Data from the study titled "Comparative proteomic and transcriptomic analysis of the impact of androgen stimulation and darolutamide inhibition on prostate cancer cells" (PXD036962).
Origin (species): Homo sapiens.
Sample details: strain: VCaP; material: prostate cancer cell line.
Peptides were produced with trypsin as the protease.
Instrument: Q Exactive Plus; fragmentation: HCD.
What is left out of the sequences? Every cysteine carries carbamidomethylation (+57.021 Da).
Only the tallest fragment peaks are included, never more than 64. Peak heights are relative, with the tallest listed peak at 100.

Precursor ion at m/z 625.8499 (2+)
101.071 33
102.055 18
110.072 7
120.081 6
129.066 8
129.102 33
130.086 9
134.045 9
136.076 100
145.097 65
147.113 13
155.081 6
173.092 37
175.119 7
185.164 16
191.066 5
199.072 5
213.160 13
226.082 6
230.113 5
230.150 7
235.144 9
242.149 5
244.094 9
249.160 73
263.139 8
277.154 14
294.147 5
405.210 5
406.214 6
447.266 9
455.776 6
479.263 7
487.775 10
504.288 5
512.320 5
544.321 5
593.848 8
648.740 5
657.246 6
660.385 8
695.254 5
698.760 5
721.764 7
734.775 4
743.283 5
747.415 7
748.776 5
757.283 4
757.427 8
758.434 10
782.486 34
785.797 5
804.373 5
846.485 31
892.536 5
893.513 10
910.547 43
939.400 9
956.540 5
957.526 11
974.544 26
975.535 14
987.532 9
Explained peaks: 101.071 is Q immonium | 129.102 is y1-H2O | 130.086 is y1-NH3 | 136.076 is Y immonium | 147.113 is y1 | 230.150 is y2-CH4SO | 249.160 is a2 | 277.154 is b2 | 294.147 is y2 | 405.210 is b3 | 455.776 is y8-CH4SO++ | 479.263 is y8-NH3++ | 487.775 is y8++ | 504.288 is y4 | 512.320 is y9-CH4SO++ | 544.321 is y9++ | 593.848 is prec-CH4SO++ | 660.385 is y5 | 747.415 is b6 | 782.486 is y7-CH4SO | 846.485 is y7 | 910.547 is y8-CH4SO | 956.540 is y8-H2O | 957.526 is y8-NH3 | 974.544 is y8
ID: YLQSVRPLM(+15.99)K (99%)
Modified residues: oxidation on M9
Theoretical neutral mass: 1249.6853 Da
Precursor error: -0.0 ppm
Share of listed intensity explained: 57%
Residues the ladder does not order: S4-V5, P7-L8